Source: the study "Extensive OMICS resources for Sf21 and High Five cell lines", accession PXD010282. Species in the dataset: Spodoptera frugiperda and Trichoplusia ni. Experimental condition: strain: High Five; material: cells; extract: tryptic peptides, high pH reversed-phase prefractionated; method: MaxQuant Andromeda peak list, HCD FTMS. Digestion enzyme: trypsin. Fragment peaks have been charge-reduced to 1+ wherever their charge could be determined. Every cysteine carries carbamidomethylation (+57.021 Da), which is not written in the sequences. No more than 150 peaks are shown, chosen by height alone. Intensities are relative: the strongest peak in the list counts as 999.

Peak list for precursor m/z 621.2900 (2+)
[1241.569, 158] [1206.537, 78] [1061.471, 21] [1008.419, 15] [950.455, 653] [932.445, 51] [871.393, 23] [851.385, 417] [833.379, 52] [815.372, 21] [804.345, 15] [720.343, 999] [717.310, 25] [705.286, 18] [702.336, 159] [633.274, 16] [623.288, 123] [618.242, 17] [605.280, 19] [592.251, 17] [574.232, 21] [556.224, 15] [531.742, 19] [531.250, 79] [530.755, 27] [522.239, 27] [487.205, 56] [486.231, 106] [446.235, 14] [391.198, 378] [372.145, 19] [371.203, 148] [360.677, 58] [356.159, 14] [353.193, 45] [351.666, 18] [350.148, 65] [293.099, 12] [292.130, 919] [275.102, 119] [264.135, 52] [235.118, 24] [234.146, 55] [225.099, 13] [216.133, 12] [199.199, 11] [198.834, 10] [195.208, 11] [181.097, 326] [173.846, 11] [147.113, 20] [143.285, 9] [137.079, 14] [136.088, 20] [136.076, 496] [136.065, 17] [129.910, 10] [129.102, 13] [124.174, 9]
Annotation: 147.11 is y1 +K, 234.15 is y2 +S, 371.20 is y3 +H, 486.23 is y4 +D, 623.29 is y5 +H, 720.34 is y6 +P, 360.68 is y6++, 851.39 is y7 +M, 950.46 is y8 +V, 292.13 is b2 +YQ, 391.20 is b3 +V, 522.24 is b4 +M, 129.10 is y1-H2O, 216.13 is y2-H2O, 353.19 is y3-H2O, 605.28 is y5-H2O, 702.34 is y6-H2O, 351.67 is y6-H2O++, 833.38 is y7-H2O, 932.45 is y8-H2O, 530.76 is y9-H2O++, 531.25 is y9-NH3++, 275.10 is b2-NH3, 264.14 is a2, 1241.57 is p, 225.10 is internal HS, 235.12 is internal PH, 350.15 is internal PHD, 487.21 is internal PHDH, 136.08 is imm. Y, 137.08 is imm. Y 13C
Suggested sequence: YQVMPHDHSK
Reliability: high
Modified residues: none | Monoisotopic mass: 1240.5659 Da | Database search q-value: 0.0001 | From protein: Multifunctional fusion protein (LOC113493698, A0A7E5VGP8) | Location: 81-90 | Taxon: Trichoplusia ni | Precursor neutral mass: 1240.565 Da